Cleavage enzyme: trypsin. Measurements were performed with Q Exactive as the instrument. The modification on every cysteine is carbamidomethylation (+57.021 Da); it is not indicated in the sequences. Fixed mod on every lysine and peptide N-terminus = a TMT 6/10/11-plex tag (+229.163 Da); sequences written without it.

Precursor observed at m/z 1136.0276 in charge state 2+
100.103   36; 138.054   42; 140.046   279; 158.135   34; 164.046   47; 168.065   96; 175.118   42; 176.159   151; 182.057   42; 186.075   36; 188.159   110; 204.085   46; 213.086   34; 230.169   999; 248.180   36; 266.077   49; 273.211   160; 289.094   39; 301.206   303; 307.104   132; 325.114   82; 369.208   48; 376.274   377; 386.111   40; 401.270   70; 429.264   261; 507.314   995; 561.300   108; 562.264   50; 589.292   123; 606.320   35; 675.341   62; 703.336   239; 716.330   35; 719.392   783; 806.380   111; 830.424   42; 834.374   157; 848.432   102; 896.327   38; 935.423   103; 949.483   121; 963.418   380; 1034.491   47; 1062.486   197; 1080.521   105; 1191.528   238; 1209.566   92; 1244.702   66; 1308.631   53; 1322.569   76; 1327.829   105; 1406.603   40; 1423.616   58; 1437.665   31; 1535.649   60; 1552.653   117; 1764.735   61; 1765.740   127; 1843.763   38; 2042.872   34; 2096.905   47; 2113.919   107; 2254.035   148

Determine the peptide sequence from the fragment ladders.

With a charge of 2+, the precursor at m/z 1136.0276 amounts to 2270.041 Da as a neutral molecule.

y series, read from the C-terminus, starting from water plus a proton (19.018):
y1 376.274: +357.256 = K(+229.16)
y2 507.314: +131.040 = M
y4 719.392: +212.078 = a gap consistent with D + P
y5 848.432: +129.040 = E
y6 949.483: +101.051 = T
y7 1080.521: +131.038 = M
y8 1209.566: +129.045 = E
y9 1308.631: +99.065 = V
y10 1437.665: +129.034 = E
Remaining mass between the last y ion and MH+: 833.38 = a gap of unknown composition

b series, read from the N-terminus, starting from a proton (1.007):
b1 301.206: +300.199 = A with the terminal +229.16
b2 429.264: +128.058 = Q
b3 589.292: +160.028 = C(+57.02)
b4 703.336: +114.044 = N
b5 834.374: +131.038 = M
b6 963.418: +129.044 = E
b7 1062.486: +99.068 = V
b8 1191.528: +129.042 = E
b9 1322.569: +131.041 = M
b10 1423.616: +101.047 = T
b11 1552.653: +129.037 = E
b13 1764.735: +212.082 = a gap consistent with D + P
Taking water and the last b ion from MH+ leaves 488.30 = a gap consistent with K(+229.16) + M

Result: AQCNMEVEMTE{212.082}MK, incomplete where a mass is shown.

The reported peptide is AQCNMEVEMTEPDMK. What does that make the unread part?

- PD: calculated 212.080, observed 212.082
Its calculated mass is 2270.046 Da, and the precursor gives 2270.041.

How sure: very high
Marked peaks:
- internal-PD, 213.086
- cleaved tag, 230.169
- a1, 273.211
- internal-QC, 289.094
- b1, 301.206
- y1, 376.274
- a2, 401.270
- b2, 429.264
- y2, 507.314
- a3, 561.300
- b3, 589.292
- a4, 675.341
- b4, 703.336
- y4, 719.392
- a5, 806.380
- y5-H2O, 830.424
- b5, 834.374
- y5, 848.432
- a6, 935.423
- y6, 949.483
- b6, 963.418
- a7, 1034.491
- b7, 1062.486
- y7, 1080.521
- b8, 1191.528
- y8, 1209.566
- y9, 1308.631
- b9, 1322.569
- b10, 1423.616
- y10, 1437.665
- b11, 1552.653
- b13, 1764.735
- b13 iso1, 1765.740